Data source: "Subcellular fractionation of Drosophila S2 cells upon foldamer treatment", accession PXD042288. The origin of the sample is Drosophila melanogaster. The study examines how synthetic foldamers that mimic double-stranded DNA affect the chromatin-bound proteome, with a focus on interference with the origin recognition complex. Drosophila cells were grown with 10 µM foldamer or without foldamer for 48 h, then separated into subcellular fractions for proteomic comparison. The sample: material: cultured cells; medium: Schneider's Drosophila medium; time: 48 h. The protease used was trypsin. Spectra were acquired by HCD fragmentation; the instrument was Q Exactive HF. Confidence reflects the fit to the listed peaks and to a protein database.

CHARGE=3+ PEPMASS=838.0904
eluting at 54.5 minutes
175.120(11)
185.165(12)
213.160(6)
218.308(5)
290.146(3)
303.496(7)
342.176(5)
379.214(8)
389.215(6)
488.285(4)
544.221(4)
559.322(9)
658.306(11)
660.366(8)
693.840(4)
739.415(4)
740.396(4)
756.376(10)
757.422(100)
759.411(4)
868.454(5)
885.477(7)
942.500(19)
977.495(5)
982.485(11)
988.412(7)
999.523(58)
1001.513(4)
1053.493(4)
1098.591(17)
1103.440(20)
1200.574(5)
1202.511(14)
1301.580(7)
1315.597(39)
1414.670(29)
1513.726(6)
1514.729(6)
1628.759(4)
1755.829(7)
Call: LVDSGFHPEAFDVVGGQPTAVVDR (prob. 0.99)
Modifications: none | Calculated mass: 2511.2394 Da | Mass error: +4.0 ppm | Share of listed intensity explained: 83% | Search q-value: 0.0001 | Taxon: Drosophila melanogaster | Order not fixed by the main ion series: L1-V2, D3-H7, P8-A10
Peaks accounted for:
175.120,y1+
290.146,y2+
389.215,y3+
488.285,y4+
559.322,y5+
660.366,y6+
757.422,y7+
379.214,y7++
885.477,y8+
942.500,y9+
999.523,y10+
1098.591,y11+
213.160,b2+
756.376,b7+
1053.493,b10+
1200.574,b11+
1315.597,b12+
658.306,b12++
1414.670,b13+
1513.726,b14+
1755.829,b17+
739.415,y7-H2O+
740.396,y7-NH3+
868.454,y8-NH3+
982.485,y10-NH3+
185.165,a2+
342.176,internal VGGQ
1514.729,b14+ isotope